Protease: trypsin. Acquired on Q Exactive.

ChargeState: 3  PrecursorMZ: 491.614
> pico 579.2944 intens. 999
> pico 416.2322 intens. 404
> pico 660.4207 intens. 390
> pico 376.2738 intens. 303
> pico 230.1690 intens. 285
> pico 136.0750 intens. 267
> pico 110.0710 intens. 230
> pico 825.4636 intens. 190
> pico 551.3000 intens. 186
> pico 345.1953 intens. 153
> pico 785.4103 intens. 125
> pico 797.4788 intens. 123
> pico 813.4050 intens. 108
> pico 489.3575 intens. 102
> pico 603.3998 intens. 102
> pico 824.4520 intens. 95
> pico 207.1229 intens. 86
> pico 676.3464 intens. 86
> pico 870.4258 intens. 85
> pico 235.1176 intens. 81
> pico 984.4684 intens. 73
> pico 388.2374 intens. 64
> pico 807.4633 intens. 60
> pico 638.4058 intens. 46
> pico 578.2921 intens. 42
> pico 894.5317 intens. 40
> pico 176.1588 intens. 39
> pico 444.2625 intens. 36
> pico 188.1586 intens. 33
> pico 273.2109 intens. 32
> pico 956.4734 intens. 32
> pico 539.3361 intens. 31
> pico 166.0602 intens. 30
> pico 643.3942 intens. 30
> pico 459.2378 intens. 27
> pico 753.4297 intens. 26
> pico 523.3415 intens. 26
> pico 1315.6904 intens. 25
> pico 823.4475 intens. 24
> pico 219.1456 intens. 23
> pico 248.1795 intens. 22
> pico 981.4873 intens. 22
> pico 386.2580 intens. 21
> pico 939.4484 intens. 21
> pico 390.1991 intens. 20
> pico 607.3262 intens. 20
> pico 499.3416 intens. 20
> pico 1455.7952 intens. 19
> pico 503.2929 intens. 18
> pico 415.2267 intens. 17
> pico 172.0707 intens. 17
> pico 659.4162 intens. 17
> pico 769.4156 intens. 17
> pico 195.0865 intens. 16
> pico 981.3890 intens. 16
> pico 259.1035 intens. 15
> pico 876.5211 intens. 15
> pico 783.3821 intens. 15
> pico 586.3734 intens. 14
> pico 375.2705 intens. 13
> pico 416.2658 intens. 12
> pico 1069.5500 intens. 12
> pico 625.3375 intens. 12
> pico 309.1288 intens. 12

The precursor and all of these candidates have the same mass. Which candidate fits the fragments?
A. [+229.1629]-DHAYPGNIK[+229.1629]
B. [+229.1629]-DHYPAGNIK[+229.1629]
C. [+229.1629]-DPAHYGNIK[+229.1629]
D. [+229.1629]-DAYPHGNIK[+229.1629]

Answer: D
b and y ion matches: 8 for A, 8 for B, 8 for C and 13 for D.

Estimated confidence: near certain
Marked peaks:
579.2944 b3
416.2322 b2
660.4207 y4
376.2738 y1
230.1690 whole tag
136.0750 immonium Y
110.0710 immonium H
551.3000 a3
345.1953 b1
785.4103 a5
797.4788 y5
813.4050 b5
489.3575 y2
603.3998 y3
207.1229 PH-CO internal
676.3464 b4
870.4258 b6
235.1176 PH internal
984.4684 b7
388.2374 a2
894.5317 y6
956.4734 a7
643.3942 y4-NH3
172.0707 GN internal
195.0865 HG internal
586.3734 y3-NH3
309.1288 HGN internal